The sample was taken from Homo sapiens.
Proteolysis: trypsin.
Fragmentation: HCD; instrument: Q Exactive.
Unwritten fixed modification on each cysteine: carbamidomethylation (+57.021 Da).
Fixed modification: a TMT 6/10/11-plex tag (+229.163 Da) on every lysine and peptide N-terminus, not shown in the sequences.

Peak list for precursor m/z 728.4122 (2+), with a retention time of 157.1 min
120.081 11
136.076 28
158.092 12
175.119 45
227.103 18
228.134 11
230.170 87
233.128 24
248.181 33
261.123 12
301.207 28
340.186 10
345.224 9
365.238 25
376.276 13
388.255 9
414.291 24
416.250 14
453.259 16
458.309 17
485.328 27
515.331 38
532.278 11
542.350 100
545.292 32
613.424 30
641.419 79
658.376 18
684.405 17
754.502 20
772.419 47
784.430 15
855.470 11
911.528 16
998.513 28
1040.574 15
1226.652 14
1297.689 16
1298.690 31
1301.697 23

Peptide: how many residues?
A total of 10 residues.

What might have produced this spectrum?
WELNPEIVAR (prob. 0.99)

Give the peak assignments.
158.092: y1-NH3, 175.119: y1, 230.170: intact tag, 340.186: int. PEI, 345.224: y3, 388.255: a1, 416.250: b1, 458.309: y4, 545.292: b2, 658.376: b3, 684.405: y6, 772.419: b4, 911.528: y8, 998.513: b6, 1040.574: y9